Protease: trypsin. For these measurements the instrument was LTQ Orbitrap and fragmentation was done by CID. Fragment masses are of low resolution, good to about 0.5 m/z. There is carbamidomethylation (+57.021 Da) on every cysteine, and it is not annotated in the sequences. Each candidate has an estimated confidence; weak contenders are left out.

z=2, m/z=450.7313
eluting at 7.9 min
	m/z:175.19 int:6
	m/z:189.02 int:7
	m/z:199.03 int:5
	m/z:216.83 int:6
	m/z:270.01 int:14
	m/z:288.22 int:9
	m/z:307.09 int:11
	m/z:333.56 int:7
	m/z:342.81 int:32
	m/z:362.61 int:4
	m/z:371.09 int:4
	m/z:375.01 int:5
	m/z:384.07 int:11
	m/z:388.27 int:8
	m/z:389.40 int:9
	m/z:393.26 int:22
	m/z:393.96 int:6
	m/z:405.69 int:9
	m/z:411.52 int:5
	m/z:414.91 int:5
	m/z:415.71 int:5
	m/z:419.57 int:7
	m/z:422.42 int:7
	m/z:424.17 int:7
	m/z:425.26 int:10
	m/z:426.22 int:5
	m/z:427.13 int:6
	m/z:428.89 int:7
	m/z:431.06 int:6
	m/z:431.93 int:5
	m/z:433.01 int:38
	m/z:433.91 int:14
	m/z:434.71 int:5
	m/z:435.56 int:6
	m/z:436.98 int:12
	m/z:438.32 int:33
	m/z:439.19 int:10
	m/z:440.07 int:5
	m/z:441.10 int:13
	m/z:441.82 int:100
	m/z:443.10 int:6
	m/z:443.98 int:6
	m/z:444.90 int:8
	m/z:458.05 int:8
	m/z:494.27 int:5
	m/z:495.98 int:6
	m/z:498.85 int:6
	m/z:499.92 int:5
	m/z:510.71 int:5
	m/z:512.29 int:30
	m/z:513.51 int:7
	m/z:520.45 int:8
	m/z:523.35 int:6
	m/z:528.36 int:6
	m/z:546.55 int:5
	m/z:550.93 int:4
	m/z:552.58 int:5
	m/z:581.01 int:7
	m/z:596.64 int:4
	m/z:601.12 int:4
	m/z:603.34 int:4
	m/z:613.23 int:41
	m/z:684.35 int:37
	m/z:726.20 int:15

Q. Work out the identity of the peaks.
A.
y1	175.19
y2	288.22
y3	425.26
y4	512.29
y6	684.35
y6++	342.81
y7++	393.26
b7	726.20
y4-H2O	494.27
b2-H2O	199.03
b3-H2O	270.01
b4-H2O	371.09
a2	189.02
y5++ or b6++	307.09
b6 or y5	613.23
parent-H2O++	441.82

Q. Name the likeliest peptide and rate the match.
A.
* DTATSHIR [0.99]